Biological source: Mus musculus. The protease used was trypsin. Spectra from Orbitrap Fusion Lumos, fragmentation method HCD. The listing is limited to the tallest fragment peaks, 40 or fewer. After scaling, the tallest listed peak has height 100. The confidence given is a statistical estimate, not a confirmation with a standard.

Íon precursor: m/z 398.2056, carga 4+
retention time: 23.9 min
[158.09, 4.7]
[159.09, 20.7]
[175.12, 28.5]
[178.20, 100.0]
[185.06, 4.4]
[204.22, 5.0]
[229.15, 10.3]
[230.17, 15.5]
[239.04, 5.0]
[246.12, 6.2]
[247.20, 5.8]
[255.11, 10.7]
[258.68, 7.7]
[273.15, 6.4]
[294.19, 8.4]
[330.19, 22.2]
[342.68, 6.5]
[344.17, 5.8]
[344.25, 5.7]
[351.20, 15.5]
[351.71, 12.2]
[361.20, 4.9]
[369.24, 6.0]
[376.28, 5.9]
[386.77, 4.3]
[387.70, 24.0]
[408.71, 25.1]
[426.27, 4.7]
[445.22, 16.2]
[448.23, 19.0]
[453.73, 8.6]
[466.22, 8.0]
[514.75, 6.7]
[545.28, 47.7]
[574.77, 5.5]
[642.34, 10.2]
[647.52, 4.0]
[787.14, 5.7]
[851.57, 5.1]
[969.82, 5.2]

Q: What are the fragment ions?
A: 175.12 -> y1, 361.20 -> y2, 448.23 -> y3, 545.28 -> y4, 273.15 -> y4(2+), 351.20 -> y5(2+), 408.71 -> y6(2+), 466.22 -> y7(2+), 330.19 -> b4(2+), 387.70 -> b5(2+), 445.22 -> b6(2+), 158.09 -> y1-NH3, 344.17 -> y2-NH3, 342.68 -> y5-NH3(2+), 426.27 -> b2-NH3, 642.34 -> b4-NH3, 514.75 -> b7-NH3(2+), 159.09 -> imm W, 230.17 -> tag ion

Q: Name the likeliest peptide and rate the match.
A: [TMT6plex]-RGTDDDRPSWR
Reliability: almost certain